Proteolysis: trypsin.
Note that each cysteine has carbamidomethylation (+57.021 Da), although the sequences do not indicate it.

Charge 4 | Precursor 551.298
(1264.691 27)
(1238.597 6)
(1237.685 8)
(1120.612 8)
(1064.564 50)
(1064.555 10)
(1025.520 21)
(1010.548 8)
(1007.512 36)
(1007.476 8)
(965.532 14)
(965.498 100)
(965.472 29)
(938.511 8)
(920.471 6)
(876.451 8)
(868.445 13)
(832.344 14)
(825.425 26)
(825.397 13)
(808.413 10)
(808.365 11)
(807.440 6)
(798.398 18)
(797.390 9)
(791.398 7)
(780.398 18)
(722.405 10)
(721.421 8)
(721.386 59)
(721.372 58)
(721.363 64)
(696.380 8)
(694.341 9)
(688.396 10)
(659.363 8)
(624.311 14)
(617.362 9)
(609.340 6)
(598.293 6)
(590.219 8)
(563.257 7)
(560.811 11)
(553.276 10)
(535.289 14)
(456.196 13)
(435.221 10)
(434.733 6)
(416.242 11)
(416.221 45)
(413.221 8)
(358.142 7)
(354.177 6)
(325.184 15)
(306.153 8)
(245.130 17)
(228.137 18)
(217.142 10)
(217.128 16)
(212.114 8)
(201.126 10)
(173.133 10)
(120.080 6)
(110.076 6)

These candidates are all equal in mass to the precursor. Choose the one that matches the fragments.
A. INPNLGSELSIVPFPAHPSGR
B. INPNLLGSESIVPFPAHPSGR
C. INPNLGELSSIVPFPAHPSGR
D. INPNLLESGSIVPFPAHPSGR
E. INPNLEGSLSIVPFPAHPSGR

A, i.e. INPNLGSELSIVPFPAHPSGR. Tally of matched b and y ions: 17 for A, 14 for B, 15 for C, 14 for D and 15 for E.

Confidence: 99%
Identified fragments:
120.080: Imm-F
228.137: b2
245.130: internal PF
325.184: b3
413.221: internal PFPA
416.221: y4
434.733: y8++
535.289: b5-NH3
553.276: y5
609.340: b6
624.311: y6
696.380: b7
721.372: y7
825.397: b8
868.445: y8
920.471: b9-H2O
938.511: b9
965.498: y9
1007.512: b10-H2O
1025.520: b10
1064.564: y10
1120.612: b11-H2O
1237.685: b12
1264.691: y12